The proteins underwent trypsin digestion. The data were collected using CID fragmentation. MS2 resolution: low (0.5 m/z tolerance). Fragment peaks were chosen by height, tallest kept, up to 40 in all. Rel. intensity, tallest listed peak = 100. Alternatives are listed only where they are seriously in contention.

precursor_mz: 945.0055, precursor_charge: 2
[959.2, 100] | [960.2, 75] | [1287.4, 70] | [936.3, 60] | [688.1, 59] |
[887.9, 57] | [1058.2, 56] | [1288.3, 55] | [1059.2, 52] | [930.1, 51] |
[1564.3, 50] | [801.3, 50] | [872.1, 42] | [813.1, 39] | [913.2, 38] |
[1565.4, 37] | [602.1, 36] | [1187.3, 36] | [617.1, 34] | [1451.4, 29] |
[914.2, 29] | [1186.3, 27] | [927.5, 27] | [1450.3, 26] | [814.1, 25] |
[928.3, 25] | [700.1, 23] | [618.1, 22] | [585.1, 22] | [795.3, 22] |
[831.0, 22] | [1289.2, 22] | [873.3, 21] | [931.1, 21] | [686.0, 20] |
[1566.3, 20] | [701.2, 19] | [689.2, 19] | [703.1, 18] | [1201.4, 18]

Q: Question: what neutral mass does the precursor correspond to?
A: 1887.996 Da [(m/z − 1.00728) × 2].

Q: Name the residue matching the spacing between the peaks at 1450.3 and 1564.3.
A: A difference of 114.0 is observed; it matches asparagine (N), residue mass 114.0.

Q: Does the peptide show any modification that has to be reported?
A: No.

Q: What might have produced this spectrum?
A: NPLNYTQVSALADEILK
P(correct): 99%
Other contenders: none

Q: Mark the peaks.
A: 959.2 is y9; 960.2 is y9 iso1; 1287.4 is y12; 688.1 is y6; 887.9 is y16(2+); 1058.2 is y10; 1288.3 is y12 iso1; 930.1 is b8; 1564.3 is y14; 801.3 is y7; 872.1 is y8; 813.1 is b7-H2O; 1565.4 is y14 iso1; 602.1 is b5; 617.1 is y5; 1186.3 is y11; 1450.3 is y13; 585.1 is b5-NH3; 831.0 is b7; 873.3 is y8 iso1; 931.1 is b8 iso1; 686.0 is b6-NH3; 689.2 is y6 iso1; 703.1 is b6; 1201.4 is b11

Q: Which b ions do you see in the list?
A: b5, b6, b7, b8 and b11.